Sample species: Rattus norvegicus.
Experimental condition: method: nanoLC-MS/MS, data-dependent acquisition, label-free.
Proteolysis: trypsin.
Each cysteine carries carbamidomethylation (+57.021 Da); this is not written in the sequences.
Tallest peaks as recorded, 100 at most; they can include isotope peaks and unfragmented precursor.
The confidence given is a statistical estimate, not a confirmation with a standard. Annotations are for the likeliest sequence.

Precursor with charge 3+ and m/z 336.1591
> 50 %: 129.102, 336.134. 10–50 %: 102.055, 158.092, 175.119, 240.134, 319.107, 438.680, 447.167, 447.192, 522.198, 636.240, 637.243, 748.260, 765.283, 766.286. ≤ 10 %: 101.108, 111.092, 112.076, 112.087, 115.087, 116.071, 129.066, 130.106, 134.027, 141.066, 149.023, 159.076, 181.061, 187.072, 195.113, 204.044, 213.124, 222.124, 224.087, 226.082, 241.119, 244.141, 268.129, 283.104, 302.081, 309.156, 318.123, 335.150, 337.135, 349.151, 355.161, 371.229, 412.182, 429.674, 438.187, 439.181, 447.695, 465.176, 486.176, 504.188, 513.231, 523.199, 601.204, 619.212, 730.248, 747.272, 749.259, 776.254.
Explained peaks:
  175.12 y1 +R
  636.24 y5
  765.28 y6 +E
  447.19 y7++ +K
  371.23 b3 +IKE
  158.09 y1-NH3
  318.12 y2-NH3
  447.17 y3-NH3
  224.09 y3-NH3++
  504.19 y4-NH3
  619.21 y5-NH3
  747.27 y6-H2O
  748.26 y6-NH3
  438.19 y7-H2O++
  438.68 y7-NH3++
  101.11 imm(K)
  102.06 imm(E)
  112.09 imm(R-NH3)
  439.18 y7-NH3++ 13C
  447.70 y7++ 13C
  637.24 y5 13C
  749.26 y6-NH3 13C
  766.29 y6 13C
Hits:
1. IKEN(+0.98)GECR (favoured)
Precursor neutral mass: 1005.455 Da